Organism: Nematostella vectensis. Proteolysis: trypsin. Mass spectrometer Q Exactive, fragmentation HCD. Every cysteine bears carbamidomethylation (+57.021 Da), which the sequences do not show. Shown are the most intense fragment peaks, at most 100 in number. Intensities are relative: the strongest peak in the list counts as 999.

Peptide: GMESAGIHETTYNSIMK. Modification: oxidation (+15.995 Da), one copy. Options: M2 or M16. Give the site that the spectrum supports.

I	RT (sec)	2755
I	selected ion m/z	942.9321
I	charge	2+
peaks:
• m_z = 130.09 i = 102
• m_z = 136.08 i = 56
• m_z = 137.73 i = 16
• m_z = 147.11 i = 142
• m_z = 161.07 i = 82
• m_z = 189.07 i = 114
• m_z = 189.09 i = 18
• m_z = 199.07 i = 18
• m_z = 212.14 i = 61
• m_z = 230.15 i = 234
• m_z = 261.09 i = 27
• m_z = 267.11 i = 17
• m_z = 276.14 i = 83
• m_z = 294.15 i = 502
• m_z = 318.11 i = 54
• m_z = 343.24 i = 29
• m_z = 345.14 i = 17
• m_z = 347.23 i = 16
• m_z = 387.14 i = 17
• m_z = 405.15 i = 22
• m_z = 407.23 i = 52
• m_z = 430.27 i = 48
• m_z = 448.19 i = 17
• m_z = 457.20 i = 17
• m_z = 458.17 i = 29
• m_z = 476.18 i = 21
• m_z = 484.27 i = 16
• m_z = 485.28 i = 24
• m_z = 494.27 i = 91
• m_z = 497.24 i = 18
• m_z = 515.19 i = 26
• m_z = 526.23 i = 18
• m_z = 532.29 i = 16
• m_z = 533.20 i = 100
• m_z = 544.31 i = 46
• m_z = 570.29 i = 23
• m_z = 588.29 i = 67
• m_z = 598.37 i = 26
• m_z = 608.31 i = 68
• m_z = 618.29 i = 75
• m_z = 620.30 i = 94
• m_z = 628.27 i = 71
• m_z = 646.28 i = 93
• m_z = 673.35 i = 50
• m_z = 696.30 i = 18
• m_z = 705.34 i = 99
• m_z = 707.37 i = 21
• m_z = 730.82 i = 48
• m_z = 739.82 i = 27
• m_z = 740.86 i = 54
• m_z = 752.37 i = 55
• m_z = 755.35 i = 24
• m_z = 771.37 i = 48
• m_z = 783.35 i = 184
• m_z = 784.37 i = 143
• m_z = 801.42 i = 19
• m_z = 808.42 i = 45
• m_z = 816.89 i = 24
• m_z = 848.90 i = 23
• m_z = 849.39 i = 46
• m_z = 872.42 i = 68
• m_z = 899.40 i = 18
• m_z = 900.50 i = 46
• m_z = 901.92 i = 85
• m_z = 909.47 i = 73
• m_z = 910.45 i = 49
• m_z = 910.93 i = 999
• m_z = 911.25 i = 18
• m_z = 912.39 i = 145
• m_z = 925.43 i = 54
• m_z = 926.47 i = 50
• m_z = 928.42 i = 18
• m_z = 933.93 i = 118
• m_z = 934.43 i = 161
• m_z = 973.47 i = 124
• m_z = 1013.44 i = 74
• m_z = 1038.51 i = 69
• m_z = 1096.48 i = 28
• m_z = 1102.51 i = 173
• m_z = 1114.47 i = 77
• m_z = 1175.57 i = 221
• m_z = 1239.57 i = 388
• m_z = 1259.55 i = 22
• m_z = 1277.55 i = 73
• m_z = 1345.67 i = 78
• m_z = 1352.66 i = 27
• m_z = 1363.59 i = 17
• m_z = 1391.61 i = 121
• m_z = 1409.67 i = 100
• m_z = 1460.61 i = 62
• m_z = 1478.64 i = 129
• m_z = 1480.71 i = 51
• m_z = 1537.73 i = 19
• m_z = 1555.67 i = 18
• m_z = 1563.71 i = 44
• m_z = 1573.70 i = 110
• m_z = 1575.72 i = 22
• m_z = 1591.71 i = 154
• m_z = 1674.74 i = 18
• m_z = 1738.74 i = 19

M16 accounts for y(2) at 294.15, b(8) at 783.35 and y(10) at 1239.57, which M2 cannot do. Localized to M16: GMESAGIHETTYNSIM(ox)K.

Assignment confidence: almost certain
Fragment ions: 130.09 y(1)-NH3, 136.08 imm(Y), 147.11 y(1), 161.07 a(2), 189.07 b(2), 230.15 y(2)-CH4SO, 261.09 internal-ME, 267.11 internal-HE, 276.14 y(2)-H2O, 294.15 y(2), 318.11 b(3), 343.24 y(3)-CH4SO, 345.14 internal-ESAG, 387.14 b(4)-H2O, 405.15 b(4), 407.23 y(3), 430.27 y(4)-CH4SO, 448.19 a(5), 458.17 b(5)-H2O, 476.18 b(5), 494.27 y(4), 515.19 b(6)-H2O, 533.20 b(6), 544.31 y(5)-CH4SO, 588.29 y(10)-CH4SO++, 608.31 y(5), 618.29 a(7), 620.30 y(10)++, 628.27 b(7)-H2O, 646.28 b(7), 696.30 b(13)++, 705.34 y(12)++, 707.37 y(6)-CH4SO, 730.82 b(14)-H2O++, 739.82 b(14)++, 740.86 y(13)++, 755.35 a(8), 771.37 y(6), 783.35 b(8), 784.37 y(14)++, 808.42 y(7)-CH4SO, 816.89 y(15)-CH4SO++, 848.90 y(15)++, 849.39 y(15)++ M+1, 872.42 y(7), 909.47 y(8)-CH4SO, 910.93 precursor-CH4SO++, 912.39 b(9), 933.93 precursor-H2O++, 934.43 precursor-NH3++, 973.47 y(8), 1013.44 b(10), 1038.51 y(9)-CH4SO, 1096.48 b(11)-H2O, 1102.51 y(9), 1114.47 b(11), 1175.57 y(10)-CH4SO, 1239.57 y(10), 1259.55 b(12)-H2O, 1277.55 b(12), 1345.67 y(12)-CH4SO, 1352.66 y(11), 1363.59 a(13), 1391.61 b(13), 1409.67 y(12), 1460.61 b(14)-H2O, 1478.64 b(14), 1480.71 y(13), 1563.71 a(15), 1573.70 b(15)-H2O, 1591.71 b(15), 1674.74 b(16)-CH4SO, 1738.74 b(16)